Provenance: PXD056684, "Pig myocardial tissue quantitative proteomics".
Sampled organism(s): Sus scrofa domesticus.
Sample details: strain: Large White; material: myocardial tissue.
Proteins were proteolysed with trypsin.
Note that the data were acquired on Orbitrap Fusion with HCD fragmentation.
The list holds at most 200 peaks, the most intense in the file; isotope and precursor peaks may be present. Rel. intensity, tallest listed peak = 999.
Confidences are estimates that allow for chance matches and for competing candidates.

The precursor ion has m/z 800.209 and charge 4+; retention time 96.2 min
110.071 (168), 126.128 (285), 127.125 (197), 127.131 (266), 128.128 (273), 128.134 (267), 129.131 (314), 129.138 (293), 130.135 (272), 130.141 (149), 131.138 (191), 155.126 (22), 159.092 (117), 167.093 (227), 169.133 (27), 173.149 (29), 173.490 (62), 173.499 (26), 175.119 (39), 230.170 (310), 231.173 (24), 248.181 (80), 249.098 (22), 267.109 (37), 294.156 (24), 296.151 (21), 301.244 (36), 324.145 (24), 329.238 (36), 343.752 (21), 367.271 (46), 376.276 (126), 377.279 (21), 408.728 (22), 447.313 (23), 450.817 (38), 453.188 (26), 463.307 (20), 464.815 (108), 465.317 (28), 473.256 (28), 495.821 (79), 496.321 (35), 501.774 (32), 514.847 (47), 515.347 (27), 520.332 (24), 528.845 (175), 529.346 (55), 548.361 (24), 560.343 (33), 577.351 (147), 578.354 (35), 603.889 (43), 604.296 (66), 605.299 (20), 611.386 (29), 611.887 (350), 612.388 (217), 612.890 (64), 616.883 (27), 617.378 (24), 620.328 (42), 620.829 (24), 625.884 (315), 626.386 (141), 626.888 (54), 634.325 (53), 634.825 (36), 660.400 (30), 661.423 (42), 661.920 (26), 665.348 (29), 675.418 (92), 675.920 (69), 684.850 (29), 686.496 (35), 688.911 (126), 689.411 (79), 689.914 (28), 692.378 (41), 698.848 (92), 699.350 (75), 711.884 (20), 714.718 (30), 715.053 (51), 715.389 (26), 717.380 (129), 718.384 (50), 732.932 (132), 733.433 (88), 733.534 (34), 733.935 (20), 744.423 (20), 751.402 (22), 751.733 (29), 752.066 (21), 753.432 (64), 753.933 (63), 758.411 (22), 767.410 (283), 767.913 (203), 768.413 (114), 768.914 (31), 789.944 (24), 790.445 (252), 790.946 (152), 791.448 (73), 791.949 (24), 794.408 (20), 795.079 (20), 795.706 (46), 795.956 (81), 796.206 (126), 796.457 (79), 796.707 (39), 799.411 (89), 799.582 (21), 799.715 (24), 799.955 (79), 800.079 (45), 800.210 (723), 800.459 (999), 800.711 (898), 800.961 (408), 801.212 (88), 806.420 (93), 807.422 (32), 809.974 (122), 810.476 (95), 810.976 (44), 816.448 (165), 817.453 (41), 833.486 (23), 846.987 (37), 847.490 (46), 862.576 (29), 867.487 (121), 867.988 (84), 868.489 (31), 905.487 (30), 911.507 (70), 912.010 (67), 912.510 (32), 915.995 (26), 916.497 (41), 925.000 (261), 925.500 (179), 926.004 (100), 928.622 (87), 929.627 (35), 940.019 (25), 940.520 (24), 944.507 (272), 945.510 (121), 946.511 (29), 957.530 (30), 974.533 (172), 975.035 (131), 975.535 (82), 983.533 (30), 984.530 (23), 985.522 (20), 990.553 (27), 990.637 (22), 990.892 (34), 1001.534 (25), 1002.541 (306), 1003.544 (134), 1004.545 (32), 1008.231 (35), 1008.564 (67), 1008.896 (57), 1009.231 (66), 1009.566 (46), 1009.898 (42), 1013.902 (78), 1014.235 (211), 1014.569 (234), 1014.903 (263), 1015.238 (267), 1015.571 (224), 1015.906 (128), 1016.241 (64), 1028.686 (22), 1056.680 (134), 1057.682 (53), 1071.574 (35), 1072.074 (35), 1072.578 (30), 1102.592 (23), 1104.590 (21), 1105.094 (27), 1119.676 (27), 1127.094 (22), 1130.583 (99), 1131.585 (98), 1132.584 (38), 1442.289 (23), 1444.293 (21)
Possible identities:
  [+229.1629]-VK[+229.1629]LEQH[+57.0215]VDDLEGSLEQEK[+229.1629]K[+229.1629] (90%)
Monoisotopic mass: 3196.8115 Da
Intensity explained: 61%
Bond coverage: 17 of 18
Observed mass: 3196.807 Da
Order taken from the database: L3-E4
Marked peaks: 376.28 -> y1 +K[+229.1629], 733.53 -> y2 +K[+229.1629], 367.27 -> y2(2+), 862.58 -> y3 +E, 990.64 -> y4 +Q, 495.82 -> y4(2+), 1119.68 -> y5 +E, 560.34 -> y5(2+), 616.88 -> y6(2+) +L, 660.40 -> y7(2+) +S, 688.91 -> y8(2+) +G, 753.43 -> y9(2+) +E, 809.97 -> y10(2+) +L, 867.49 -> y11(2+) +D, 925.00 -> y12(2+) +D, 974.53 -> y13(2+) +V, 1071.57 -> y14(2+) +H[+57.0215], 714.72 -> y14(3+), 329.24 -> b1 +[+229.1629]-V, 686.50 -> b2 +K[+229.1629], 343.75 -> b2(2+), 928.62 -> b4 +LE, 464.82 -> b4(2+), 1056.68 -> b5 +Q, 528.85 -> b5(2+), 625.88 -> b6(2+) +H[+57.0215], 675.42 -> b7(2+) +V, 732.93 -> b8(2+) +D, 790.45 -> b9(2+) +D, 846.99 -> b10(2+) +L, 911.51 -> b11(2+) +E, 940.02 -> b12(2+) +G, 983.53 -> b13(2+) +S, 1104.59 -> b15(2+) +LE, 744.42 -> y9-H2O(2+), 916.00 -> y12-H2O(2+), 1127.09 -> y15-NH3(2+), 520.33 -> b5-NH3(2+), 301.24 -> a1, 1028.69 -> a5, 795.71 -> precursor-H2O(4+), 795.96 -> precursor-NH3(4+), 800.21 -> precursor(4+), 294.16 -> int H[+57.0215]V, 110.07 -> immonium H, 230.17 -> cleaved tag, 126.13 -> tag reporter, 127.13 -> tag reporter, 127.13 -> tag reporter, 128.13 -> tag reporter, 128.13 -> tag reporter, 129.13 -> tag reporter, 129.14 -> tag reporter, 130.14 -> tag reporter, 130.14 -> tag reporter, 131.14 -> tag reporter, 231.17 -> cleaved tag iso1, 377.28 -> y1 iso1, 465.32 -> b4(2+) iso1, 496.32 -> y4(2+) iso1, 529.35 -> b5(2+) iso1, 626.39 -> b6(2+) iso1, 626.89 -> b6(2+) iso2, 675.92 -> b7(2+) iso1, 689.41 -> y8(2+) iso1, 689.91 -> y8(2+) iso2, 715.05 -> y14(3+) iso1, 715.39 -> y14(3+) iso2, 733.43 -> b8(2+) iso1, 733.94 -> b8(2+) iso2, 753.93 -> y9(2+) iso1, 790.95 -> b9(2+) iso1, 791.45 -> b9(2+) iso2, 791.95 -> b9(2+) iso3, 796.21 -> precursor-NH3(4+) iso1, 796.46 -> precursor-NH3(4+) iso2, 796.71 -> precursor-NH3(4+) iso3, 800.46 -> precursor(4+) iso1, 800.71 -> precursor(4+) iso2, 800.96 -> precursor(4+) iso3, 810.48 -> y10(2+) iso1, 810.98 -> y10(2+) iso2, 847.49 -> b10(2+) iso1, 867.99 -> y11(2+) iso1, 868.49 -> y11(2+) iso2, 912.01 -> b11(2+) iso1, 912.51 -> b11(2+) iso2, 916.50 -> y12-H2O(2+) iso1, 925.50 -> y12(2+) iso1, 926.00 -> y12(2+) iso2, 929.63 -> b4 iso1, 940.52 -> b12(2+) iso1, 975.04 -> y13(2+) iso1, 975.54 -> y13(2+) iso2, 1057.68 -> b5 iso1, 1072.07 -> y14(2+) iso1, 1072.58 -> y14(2+) iso2, 1105.09 -> b15(2+) iso1